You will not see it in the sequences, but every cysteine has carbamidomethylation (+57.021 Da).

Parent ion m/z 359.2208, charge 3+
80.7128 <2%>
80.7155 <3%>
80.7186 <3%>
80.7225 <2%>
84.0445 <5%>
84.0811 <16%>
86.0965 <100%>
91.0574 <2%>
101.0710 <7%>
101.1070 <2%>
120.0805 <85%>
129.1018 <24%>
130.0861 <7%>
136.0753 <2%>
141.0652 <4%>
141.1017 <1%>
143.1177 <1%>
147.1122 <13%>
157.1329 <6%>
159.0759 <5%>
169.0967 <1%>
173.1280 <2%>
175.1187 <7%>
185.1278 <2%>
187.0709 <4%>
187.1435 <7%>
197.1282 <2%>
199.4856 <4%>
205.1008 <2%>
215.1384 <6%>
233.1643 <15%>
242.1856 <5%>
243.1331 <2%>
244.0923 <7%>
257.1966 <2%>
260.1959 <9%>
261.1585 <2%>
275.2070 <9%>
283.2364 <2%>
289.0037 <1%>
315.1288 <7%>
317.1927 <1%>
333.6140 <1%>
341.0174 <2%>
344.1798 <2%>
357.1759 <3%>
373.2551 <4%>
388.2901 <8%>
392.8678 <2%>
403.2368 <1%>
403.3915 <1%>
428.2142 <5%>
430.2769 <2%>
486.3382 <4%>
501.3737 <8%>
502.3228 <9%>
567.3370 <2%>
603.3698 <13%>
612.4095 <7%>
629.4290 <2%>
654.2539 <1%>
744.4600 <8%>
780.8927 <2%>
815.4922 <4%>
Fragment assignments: 84.0445 (Imm-Q-NH3) | 84.0811 (Imm-K-NH3) | 86.0965 (Imm-L/I) | 101.0710 (Imm-Q) | 101.1070 (Imm-K) | 120.0805 (Imm-F) | 129.1018 (y1-H2O) | 130.0861 (y1-NH3) | 147.1122 (y1) | 157.1329 (int(LA-CO)) | 159.0759 (int(AD-CO)) | 185.1278 (int(LA)) | 187.0709 (int(AD)) | 233.1643 (a2) | 242.1856 (int(IK)) | 244.0923 (int(DQ)) | 257.1966 (y2-H2O) | 261.1585 (b2) | 275.2070 (y2) | 315.1288 (int(ADQ)) | 357.1759 (int(DQI)) | 388.2901 (y3) | 428.2142 (int(LADQ)) | 501.3737 (y4) | 612.4095 (y5-NH3) | 629.4290 (y5) | 744.4600 (y6) | 815.4922 (y7)
Ranked matches:
* FLADQIIKK - confident
Calculated mass: 1074.6437 Da
Precursor mass error: -2.9 ppm
Share of listed intensity explained: 76%
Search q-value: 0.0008
Neutral mass: 1074.641 Da

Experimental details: Taxonomy: Schistosoma mansoni. Conditions of this sample: material: esophageal fragment of adult worm; time: adult, 45 days after mouse infection. Digested with trypsin. For these measurements the instrument was Q Exactive HF.